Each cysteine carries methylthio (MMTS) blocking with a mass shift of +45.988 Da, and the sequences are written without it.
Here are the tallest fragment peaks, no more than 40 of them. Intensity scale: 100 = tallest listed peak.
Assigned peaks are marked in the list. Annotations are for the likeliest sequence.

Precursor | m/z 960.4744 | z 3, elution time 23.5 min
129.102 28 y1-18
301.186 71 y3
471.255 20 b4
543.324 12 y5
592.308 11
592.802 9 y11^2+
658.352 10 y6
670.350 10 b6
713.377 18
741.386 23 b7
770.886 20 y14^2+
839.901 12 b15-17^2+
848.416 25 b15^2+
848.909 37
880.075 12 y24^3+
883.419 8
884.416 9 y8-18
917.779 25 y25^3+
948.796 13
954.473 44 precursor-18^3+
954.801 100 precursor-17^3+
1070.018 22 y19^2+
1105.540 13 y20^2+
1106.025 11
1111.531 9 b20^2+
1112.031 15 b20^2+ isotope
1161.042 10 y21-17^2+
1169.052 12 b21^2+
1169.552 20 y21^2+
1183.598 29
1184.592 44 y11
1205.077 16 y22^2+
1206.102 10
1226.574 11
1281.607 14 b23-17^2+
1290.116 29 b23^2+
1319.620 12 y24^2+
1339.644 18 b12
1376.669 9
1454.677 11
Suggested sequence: KLNDAQAPKEEDNNKPGKEDN(+0.98)NKPGK, 80%; KLNDAQAPKEEDN(+0.98)NKPGKEDNNKPGK, 10%
The doubt is over which residue is modified.
Measured neutral mass: 2878.401 Da

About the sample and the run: Proteolytic enzyme: trypsin. Acquired with HCD fragmentation.